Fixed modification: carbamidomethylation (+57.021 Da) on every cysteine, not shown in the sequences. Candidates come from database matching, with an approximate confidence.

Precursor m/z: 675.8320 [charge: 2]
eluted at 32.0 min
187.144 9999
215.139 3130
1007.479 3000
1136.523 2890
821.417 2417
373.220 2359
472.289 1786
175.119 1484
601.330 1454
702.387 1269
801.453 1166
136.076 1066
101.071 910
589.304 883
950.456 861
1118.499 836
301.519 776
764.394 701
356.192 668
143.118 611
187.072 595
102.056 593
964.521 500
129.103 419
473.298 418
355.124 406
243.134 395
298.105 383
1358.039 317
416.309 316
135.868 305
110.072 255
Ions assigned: 102.06 [imm E], 136.08 [imm Y], 175.12 [y1], 187.07 [internal-EG], 187.14 [a2], 215.14 [b2], 243.13 [internal-LE], 356.19 [y3-NH3], 373.22 [y3], 472.29 [y4], 601.33 [y5], 764.39 [y6], 821.42 [y7], 950.46 [y8], 1007.48 [y9], 1136.52 [y10]
Peptide matches:
1. TLEGEGYEVPTR: secure
PTMs: none
Molecular formula: C58H91N15O22
Calculated mass: 1349.6463 Da
Explained intensity: 77%
Neutral mass: 1349.649 Da

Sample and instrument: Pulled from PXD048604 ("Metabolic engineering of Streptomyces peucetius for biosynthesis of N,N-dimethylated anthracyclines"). Origin (species): Streptomyces peucetius subsp. caesius. The digesting enzyme was trypsin. The spectra come from Q Exactive HF, and fragmentation was by HCD.